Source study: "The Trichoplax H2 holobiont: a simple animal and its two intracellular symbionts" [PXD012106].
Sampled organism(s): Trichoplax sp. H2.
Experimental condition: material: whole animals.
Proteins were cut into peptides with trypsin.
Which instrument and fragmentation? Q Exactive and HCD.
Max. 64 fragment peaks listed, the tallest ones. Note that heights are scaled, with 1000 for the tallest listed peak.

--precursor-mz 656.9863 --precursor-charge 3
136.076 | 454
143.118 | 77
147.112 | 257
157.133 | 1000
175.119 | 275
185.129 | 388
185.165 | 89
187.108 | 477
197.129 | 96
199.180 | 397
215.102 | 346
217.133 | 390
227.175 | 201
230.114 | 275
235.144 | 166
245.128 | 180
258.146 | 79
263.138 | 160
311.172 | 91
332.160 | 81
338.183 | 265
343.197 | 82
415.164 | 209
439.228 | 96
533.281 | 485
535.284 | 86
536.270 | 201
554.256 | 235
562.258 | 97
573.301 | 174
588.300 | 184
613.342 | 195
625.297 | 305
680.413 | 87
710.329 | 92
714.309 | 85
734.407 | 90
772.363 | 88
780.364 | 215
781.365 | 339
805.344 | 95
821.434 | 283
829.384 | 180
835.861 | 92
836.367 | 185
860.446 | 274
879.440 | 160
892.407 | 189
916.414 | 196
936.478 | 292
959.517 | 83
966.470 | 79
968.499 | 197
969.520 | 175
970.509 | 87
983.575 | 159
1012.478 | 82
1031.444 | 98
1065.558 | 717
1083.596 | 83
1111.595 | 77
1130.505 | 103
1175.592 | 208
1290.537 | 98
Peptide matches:
  TM[Oxidation]AEDVAAVPFSSGTTGLAK: strong, 90%
Molecular formula: C84H137N21O31S | Mass error: -7.1 ppm | Matched intensity: 17% | Backbone bonds with an ion: 6 of 19 | Source protein: Luciferin 4-monooxygenase (TRIADDRAFT_56240, B3RXK3) | Measured neutral mass: 1967.937 Da | Order not fixed by the main ion series: T1-A8, S13-A19
Marked peaks: y1 = 147.112; y11(2+) = 533.281; y8 = 734.407; b8 = 805.344; y9 = 821.434; y10 = 968.499; y11 = 1065.558; b11-H2O = 1130.505